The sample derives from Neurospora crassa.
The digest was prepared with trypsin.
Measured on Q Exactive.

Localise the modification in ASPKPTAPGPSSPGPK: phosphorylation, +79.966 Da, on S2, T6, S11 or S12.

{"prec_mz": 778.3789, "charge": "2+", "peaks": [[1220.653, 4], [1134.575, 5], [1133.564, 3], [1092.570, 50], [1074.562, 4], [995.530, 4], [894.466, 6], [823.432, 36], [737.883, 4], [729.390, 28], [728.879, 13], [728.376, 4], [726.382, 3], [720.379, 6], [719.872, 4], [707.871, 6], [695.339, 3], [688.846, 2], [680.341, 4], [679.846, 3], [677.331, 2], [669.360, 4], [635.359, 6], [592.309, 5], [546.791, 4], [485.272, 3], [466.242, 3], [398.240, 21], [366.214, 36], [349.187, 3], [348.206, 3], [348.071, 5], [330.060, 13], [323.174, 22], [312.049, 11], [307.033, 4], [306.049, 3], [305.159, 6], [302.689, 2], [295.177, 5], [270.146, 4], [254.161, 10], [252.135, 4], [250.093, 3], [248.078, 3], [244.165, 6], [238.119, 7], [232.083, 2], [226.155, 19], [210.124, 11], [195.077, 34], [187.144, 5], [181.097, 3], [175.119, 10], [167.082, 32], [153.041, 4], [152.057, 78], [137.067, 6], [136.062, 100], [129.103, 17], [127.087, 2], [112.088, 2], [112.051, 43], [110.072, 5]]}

It is on S2, making the peptide AS[Phospho]PKPTAPGPSSPGPK. Judged by y12++ at 546.791, y11 at 995.530 and y12 at 1092.570, the fit is to S2 and not to T6. Fits S2, not S11: y9 at 823.432, y10 at 894.466 and y12 at 1092.570. The ions y9 at 823.432, y10 at 894.466 and y12 at 1092.570 fit S2 and not S12.

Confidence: confident
Annotated peaks: 1092.57 y12, 366.21 b4-H3PO4, 823.43 y9, 729.39 precursor-H3PO4++, 323.17 int. APGP, 398.24 y4, 226.16 y2-H2O, 129.10 y1-H2O, 238.12 b3-H3PO4, 894.47 y10, 244.17 y2, 635.36 b7-H3PO4, 546.79 y12++, 252.14 int. PGP, 995.53 y11, 1220.65 y13, 669.36 y7, 1074.56 y12-H2O, 270.15 int. PTA, 726.38 y8, 485.27 y5